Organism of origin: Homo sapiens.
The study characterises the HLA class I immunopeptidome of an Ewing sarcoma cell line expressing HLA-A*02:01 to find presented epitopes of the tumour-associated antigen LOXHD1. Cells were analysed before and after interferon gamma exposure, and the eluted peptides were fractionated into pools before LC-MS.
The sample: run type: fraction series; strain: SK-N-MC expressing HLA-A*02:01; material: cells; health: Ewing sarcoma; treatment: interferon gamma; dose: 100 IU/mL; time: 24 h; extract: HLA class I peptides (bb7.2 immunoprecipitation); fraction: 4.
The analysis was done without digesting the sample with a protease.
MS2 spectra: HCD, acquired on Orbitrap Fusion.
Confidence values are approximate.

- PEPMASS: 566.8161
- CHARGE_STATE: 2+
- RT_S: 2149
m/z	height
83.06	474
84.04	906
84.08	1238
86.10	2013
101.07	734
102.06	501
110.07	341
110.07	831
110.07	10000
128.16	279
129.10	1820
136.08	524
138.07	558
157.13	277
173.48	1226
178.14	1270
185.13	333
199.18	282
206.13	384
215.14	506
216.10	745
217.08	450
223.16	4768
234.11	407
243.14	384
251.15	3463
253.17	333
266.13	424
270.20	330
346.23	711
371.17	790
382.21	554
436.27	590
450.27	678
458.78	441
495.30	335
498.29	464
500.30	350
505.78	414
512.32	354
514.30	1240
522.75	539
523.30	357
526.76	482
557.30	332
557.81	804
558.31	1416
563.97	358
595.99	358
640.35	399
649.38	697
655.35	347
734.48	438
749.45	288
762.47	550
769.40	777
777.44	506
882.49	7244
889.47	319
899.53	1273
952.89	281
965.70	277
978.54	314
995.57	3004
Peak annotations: y2 +QS at 234.11, y3 +H at 371.17, y6 +ERL at 769.40, y7 +L at 882.49, y8 +L at 995.57, y8++ at 498.29, b2 +HL at 251.15, b5 +LER at 649.38, b6 +L at 762.47, b7 +H at 899.53, b7++ at 450.27, b8++ +Q at 514.30, y2-H2O at 216.10, y2-NH3 at 217.08, y8-NH3 at 978.54, b3-H2O at 346.23, b8-NH3++ at 505.78, a2 at 223.16, a6 at 734.48, parent-NH3++ at 558.31, internal LE-CO at 215.14, internal LE at 243.14, internal HQ at 266.13, internal RL at 270.20, internal LLER at 512.32, imm E-H2O at 84.04, imm L/I at 86.10, imm Q at 101.07, imm E at 102.06, imm H at 110.07
Best hit: HLLERLHQS (high, 99%)
Modified residues: none
Chemical formula: C49H81N17O14
Error: +2.4 ppm
Bonds covered: 7 of 8
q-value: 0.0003